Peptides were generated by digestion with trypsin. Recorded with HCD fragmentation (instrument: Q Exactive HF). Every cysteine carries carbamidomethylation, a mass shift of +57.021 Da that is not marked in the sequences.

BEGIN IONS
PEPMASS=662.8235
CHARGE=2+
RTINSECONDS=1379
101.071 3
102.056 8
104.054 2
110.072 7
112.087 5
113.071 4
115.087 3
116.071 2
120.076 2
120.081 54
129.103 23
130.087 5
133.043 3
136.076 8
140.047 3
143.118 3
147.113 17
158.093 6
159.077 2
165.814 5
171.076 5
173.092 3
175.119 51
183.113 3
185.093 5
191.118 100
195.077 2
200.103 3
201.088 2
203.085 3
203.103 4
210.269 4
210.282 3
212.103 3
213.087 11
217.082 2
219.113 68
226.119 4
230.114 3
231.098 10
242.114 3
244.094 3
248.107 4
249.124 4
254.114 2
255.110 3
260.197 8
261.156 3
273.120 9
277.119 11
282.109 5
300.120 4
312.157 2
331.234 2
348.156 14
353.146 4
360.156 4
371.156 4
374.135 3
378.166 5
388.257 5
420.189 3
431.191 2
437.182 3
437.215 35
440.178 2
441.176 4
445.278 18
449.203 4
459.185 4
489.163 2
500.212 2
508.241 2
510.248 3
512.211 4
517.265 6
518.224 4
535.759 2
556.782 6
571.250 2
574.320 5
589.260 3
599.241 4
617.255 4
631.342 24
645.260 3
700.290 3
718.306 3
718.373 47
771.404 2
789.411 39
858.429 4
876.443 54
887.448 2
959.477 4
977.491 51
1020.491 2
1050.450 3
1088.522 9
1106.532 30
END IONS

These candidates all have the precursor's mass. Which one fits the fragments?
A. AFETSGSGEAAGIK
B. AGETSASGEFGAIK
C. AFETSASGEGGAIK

Answer: C

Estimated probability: 99%
Ion assignments: a2 (191.12); b2 (219.11); y10 (876.44); imm. F (120.08); y11 (977.49); y8 (718.37); y9 (789.41); y12 (1106.53); y7 (631.34); y1-H2O (129.10); y5 (445.28); y1 (147.11); b3 (348.16); FE internal (277.12); ET-H2O internal (213.09); ET internal (231.10); y12-H2O (1088.52); y2 (260.20); imm. E (102.06); y4 (388.26); y6 (574.32); FET internal (378.17); y1-NH3 (130.09); ET-CO internal (203.10); b5-H2O (518.22); y10-H2O (858.43); b4 (449.20); FE-CO internal (249.12); FET-H2O internal (360.16); y11-H2O (959.48); GEG internal (244.09); b6-H2O (589.26); y3 (331.23); b4-H2O (431.19); y9-H2O (771.40); SA internal (159.08)